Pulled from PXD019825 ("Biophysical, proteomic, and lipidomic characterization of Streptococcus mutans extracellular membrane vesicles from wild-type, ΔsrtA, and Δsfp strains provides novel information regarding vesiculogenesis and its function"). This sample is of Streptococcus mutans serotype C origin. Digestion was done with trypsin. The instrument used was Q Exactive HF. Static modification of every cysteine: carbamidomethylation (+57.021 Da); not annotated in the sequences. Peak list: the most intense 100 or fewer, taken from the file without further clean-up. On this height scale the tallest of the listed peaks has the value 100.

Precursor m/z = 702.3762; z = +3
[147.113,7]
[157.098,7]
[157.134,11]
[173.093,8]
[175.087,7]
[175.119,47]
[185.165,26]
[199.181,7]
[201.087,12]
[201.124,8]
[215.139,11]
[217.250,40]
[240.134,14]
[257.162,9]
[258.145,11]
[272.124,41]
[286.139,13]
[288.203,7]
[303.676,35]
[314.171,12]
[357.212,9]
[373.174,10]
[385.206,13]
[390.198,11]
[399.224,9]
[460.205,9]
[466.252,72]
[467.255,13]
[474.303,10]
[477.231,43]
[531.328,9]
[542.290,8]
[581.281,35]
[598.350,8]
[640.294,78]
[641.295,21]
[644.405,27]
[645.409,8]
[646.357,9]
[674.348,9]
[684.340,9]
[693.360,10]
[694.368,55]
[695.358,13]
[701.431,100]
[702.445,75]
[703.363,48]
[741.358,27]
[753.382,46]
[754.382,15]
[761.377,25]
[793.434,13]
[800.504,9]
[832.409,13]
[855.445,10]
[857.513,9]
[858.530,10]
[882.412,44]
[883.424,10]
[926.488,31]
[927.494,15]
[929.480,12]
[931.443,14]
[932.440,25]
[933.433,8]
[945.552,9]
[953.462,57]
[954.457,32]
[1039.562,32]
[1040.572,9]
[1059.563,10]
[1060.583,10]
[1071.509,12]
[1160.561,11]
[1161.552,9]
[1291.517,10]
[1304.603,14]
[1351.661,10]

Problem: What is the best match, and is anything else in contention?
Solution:
- VGDLIQKGDLLAEIYSNEK (99%)

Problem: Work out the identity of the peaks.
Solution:
147.11,y_1+
157.10,b_2+
258.15,y_2-H2O+
272.12,b_3+
286.14,internal GDL
314.17,internal LAE
357.21,a_4+
373.17,y_3-NH3+
385.21,b_4+
390.20,y_3+
399.22,internal GDLI
460.21,y_4-NH3+
477.23,y_4+
640.29,y_5+
641.30,y_5+ M+1
753.38,y_6+
754.38,y_6+ M+1
882.41,y_7+
883.42,y_7+ M+1
926.49,b_9+
927.49,b_9+ M+1
953.46,y_8+
954.46,y_8+ M+1
1039.56,b_10+
1040.57,b_10+ M+1
1351.66,y_12+
Probably co-isolated: MDNRPIGFLDSGVGGLTVVR/3 at m/z 701.70, with y_1+ 175.12, y_4+ 474.30, y_6+ 644.41, y_7+ 701.43, y_8+ 800.50, b_8+ 931.44